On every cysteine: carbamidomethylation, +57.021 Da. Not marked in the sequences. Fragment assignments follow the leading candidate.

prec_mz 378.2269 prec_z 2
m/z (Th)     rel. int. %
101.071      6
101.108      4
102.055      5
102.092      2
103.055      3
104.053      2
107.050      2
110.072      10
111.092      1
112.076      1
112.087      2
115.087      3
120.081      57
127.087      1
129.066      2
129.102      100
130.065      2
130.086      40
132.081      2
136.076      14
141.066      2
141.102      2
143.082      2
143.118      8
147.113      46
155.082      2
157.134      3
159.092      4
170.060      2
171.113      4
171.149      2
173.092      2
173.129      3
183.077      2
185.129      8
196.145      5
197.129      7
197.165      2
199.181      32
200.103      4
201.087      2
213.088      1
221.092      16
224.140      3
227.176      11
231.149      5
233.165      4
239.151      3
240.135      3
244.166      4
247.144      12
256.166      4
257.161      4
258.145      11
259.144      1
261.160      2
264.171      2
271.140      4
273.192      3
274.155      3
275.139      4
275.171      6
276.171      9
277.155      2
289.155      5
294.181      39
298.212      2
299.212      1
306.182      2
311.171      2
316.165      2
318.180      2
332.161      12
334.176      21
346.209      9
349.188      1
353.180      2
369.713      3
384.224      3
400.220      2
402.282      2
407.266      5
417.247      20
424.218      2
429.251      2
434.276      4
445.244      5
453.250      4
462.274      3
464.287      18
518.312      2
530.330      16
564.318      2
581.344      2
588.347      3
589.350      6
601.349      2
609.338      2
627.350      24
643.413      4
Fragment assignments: y1 +K at 147.11, b2 +VP at 197.13, b3 +P at 294.18, b5 +PA at 462.27, b6 +F at 609.34, y1-H2O at 129.10, y1-NH3 at 130.09, y2-NH3 at 277.16, y4-NH3 at 445.24, b3-H2O at 276.17, a5 at 434.28, a6 at 581.34, parent-NH3(2+) at 369.71, internal PAF at 316.17, immonium K at 101.11, immonium F at 120.08
Call: VPPPAFK (prob. 75%) / other (prob. 25%)
Observed mass: 754.439 Da
Likely interfering peptide: LLIAAQK (2+), giving b2 at 227.18, y2 at 275.17, y3 at 346.21, y4 at 417.25, y5 at 530.33, y6 at 643.41

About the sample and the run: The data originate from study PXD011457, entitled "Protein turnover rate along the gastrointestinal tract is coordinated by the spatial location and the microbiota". The sample analysed here came from Mus musculus. Sample conditions: fraction: SAX fraction pH 11. The protein sample was treated with trypsin for digestion. Which fragmentation method? HCD.